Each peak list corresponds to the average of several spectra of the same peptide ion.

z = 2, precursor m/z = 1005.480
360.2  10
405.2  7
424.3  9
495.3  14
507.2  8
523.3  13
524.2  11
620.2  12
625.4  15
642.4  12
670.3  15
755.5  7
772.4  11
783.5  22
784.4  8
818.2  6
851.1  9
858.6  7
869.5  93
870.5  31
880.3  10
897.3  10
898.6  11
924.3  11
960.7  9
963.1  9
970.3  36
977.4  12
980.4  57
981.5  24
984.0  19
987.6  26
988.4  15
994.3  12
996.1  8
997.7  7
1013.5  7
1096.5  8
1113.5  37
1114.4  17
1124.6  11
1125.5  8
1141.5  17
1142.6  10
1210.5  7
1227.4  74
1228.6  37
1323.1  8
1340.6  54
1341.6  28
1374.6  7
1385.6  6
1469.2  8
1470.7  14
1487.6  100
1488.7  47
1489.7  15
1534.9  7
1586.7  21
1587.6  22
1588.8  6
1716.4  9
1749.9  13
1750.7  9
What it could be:
1. YPYVFLNDEPFTTEFK - firm, 99%
Mods: none; Elemental formula: C98H132N18O28; Monoisotopic mass: 2008.9458 Da; Backbone bonds with an ion: 10 of 15; From protein: O-glycoside alpha-1,2-mannosyltransferase homolog 5 (omh5, Q96WW1); Protein positions: 117-132; Residues the ladder does not order: D8-E9, T12-K16
Matched peaks: [(405.2, "y3-H2O"), (424.3, "b3"), (495.3, "a4"), (507.2, "y4-NH3"), (523.3, "b4"), (625.4, "y5"), (642.4, "a5"), (670.3, "b5"), (772.4, "y6"), (783.5, "b6"), (784.4, "b6 M+1"), (869.5, "y7"), (870.5, "y7 M+1"), (880.3, "b7-NH3"), (897.3, "b7"), (924.3, "y15^2"), (994.3, "b8-H2O"), (1096.5, "y9-NH3"), (1113.5, "y9"), (1114.4, "y9 M+1"), (1124.6, "b9-NH3"), (1125.5, "b9-NH3 M+1"), (1141.5, "b9"), (1142.6, "b9 M+1"), (1227.4, "y10"), (1228.6, "y10 M+1"), (1340.6, "y11"), (1341.6, "y11 M+1"), (1385.6, "b11"), (1470.7, "y12-NH3"), (1487.6, "y12"), (1488.7, "y12 M+1"), (1586.7, "y13"), (1749.9, "y14")]

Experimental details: Sampled organism(s): Schizosaccharomyces pombe. Dissociation method: CID. Fragment tolerance: 0.5 m/z.